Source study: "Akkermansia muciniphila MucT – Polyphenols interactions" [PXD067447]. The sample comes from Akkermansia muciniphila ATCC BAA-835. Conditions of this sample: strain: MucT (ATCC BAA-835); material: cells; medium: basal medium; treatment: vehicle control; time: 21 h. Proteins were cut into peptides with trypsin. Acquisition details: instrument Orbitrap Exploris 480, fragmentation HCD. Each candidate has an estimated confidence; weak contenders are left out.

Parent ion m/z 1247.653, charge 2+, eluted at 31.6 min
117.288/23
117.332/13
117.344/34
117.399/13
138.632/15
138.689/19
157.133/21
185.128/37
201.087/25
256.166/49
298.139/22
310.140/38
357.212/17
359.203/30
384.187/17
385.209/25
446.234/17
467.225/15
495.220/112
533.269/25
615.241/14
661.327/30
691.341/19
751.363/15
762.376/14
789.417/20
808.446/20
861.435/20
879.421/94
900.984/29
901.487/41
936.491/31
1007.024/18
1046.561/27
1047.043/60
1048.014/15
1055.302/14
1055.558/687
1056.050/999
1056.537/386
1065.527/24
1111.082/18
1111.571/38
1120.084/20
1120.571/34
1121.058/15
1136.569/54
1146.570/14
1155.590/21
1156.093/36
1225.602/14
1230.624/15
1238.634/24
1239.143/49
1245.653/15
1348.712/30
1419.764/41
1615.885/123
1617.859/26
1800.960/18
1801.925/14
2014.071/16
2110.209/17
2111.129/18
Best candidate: AIAEPPDGQPVAVIAEFKQSSPSR - 99%
Mods: none
Calculated monoisotopic mass: 2493.2864 Da
Explained intensity: 52%
Backbone bonds with an ion: 18 of 23
Stretches of unproven order: A1-I2, P6-D7, P10-V11, P22-R24
Annotated peaks: 157.133: a2, 185.128: b2, 201.087: AE internal, 256.166: b3, 298.139: AEP internal, 310.140: PPD internal, 357.212: a4, 359.203: y3, 385.209: b4, 446.234: y4, 495.220: PPDGQ internal, 533.269: y5, 661.327: y6, 751.363: b8, 789.417: y7, 808.446: y15(2+), 879.421: b9, 900.984: y17(2+), 901.487: y17(2+) isotope, 936.491: y8, 1007.024: y19(2+), 1047.043: y20-NH3(2+), 1055.558: y20(2+), 1065.527: y9, 1111.082: y21-H2O(2+), 1111.571: y21-NH3(2+), 1120.084: y21(2+), 1136.569: y10, 1146.570: b12, 1155.590: y22(2+), 1156.093: y22(2+) isotope, 1238.634: precursor-H2O(2+), 1239.143: precursor-NH3(2+), 1245.653: b13, 1348.712: y12, 1419.764: y13, 1615.885: y15, 1800.960: y17